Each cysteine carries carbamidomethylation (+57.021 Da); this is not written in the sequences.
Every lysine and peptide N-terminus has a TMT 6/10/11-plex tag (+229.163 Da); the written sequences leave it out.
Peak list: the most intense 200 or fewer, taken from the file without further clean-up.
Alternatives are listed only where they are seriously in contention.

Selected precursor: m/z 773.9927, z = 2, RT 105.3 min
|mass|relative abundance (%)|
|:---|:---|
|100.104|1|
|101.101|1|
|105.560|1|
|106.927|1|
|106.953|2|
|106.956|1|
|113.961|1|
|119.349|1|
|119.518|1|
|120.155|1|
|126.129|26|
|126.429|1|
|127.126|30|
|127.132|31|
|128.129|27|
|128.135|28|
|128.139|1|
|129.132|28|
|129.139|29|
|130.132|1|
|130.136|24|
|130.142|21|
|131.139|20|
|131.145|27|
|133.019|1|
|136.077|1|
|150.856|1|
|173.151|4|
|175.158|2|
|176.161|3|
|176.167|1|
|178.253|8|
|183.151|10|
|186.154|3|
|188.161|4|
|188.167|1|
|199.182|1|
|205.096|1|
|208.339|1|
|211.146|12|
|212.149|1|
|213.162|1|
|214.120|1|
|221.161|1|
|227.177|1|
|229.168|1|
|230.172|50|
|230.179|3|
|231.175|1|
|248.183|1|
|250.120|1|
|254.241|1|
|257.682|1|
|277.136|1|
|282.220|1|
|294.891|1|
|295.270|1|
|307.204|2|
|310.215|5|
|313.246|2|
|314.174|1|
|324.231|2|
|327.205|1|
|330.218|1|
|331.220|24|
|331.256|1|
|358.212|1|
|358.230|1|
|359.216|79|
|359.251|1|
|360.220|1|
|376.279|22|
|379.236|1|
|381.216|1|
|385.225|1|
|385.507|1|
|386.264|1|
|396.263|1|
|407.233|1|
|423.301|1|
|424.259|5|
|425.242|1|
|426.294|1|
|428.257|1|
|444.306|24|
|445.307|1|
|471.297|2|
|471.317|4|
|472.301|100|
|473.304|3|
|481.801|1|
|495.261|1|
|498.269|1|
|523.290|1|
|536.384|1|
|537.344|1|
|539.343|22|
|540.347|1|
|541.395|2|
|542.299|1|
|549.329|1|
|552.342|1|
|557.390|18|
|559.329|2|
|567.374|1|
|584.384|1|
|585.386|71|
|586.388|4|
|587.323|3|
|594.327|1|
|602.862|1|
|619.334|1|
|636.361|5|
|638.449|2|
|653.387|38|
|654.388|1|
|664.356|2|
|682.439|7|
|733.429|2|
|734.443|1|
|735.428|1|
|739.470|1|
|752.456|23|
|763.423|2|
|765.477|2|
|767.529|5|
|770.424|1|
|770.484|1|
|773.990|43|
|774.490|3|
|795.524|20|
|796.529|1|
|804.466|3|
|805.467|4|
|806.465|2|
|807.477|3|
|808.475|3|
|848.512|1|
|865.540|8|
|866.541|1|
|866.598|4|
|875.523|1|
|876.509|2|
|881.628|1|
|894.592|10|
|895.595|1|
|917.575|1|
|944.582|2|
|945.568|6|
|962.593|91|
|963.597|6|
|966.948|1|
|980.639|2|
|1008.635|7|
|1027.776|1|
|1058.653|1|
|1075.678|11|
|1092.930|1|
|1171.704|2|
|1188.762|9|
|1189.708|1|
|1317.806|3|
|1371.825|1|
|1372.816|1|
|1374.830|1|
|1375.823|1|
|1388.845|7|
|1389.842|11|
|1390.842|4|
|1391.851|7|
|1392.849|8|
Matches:
  ELLPLVNYK, 0.99
Molecular formula: C68[13C]8H125N13[15N]2O18 | Intensity explained: 87% | Backbone bonds with an ion: 8 of 8 | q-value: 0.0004 | Taxon: Desulfitobacterium hafniense | Observed mass: 1545.971 Da | Stretches of unproven order: none
Peak annotations: 472.301 (b2) | 962.593 (y6) | 359.216 (b1) | 585.386 (b3) | 230.172 (cleaved tag) | 773.990 (prec++) | 653.387 (y3) | 127.132 (reporter) | 127.126 (reporter) | 129.139 (reporter) | 129.132 (reporter) | 128.135 (reporter) | 128.129 (reporter) | 131.145 (reporter) | 126.129 (reporter) | 444.306 (a2) | 130.136 (reporter) | 331.220 (a1) | 752.456 (y4) | 376.279 (y1) | 539.343 (y2) | 130.142 (reporter) | 131.139 (reporter) | 795.524 (b5) | 557.390 (a3) | 211.146 (LP internal) | 1075.678 (y7) | 894.592 (b6) | 183.151 (LP-CO internal) | 1188.762 (y8) | 865.540 (y5) | 1008.635 (b7) | 682.439 (b4) | 963.597 (y6 iso1) | 945.568 (y6-NH3) | 424.259 (PLVN internal) | 310.215 (PLV internal) | 767.529 (a5) | 636.361 (y3-NH3) | 866.598 (a6) | 586.388 (b3 iso1) | 587.323 (PLVNY internal) | 473.304 (b2 iso1) | 774.490 (prec++ iso1) | 1171.704 (b8) | 324.231 (LLP internal) | 765.477 (prec-NH3++) | 980.639 (a7) | 360.220 (b1 iso1) | 136.077 (imm Y) | 327.205 (LVN internal) | 231.175 (cleaved tag iso1) | 848.512 (y5-NH3) | 1058.653 (y7-NH3) | 214.120 (VN internal) | 654.388 (y3 iso1) | 423.301 (LPLV internal) | 735.428 (y4-NH3) | 796.529 (b5 iso1) | 567.374 (b3-H2O) | 128.139 (reporter) | 481.801 (y6++) | 227.177 (LL internal) | 734.443 (y4-H2O) | 359.251 (y1-NH3) | 213.162 (LV internal) | 130.132 (reporter) | 540.347 (y2 iso1) | 199.182 (LL-CO internal) | 866.541 (y5 iso1) | 445.307 (a2 iso1) | 895.595 (b6 iso1) | 212.149 (LP internal iso1)

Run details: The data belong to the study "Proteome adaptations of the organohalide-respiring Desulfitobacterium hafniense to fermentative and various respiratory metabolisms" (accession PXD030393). The material is from Desulfitobacterium hafniense DCB-2. Sample details: strain: DCB-2; material: cells; extract: OFF-Gel peptide fraction; fraction: 06. Enzyme: trypsin. The peptide ions were fragmented by HCD; the mass spectrometer was Orbitrap Fusion Lumos.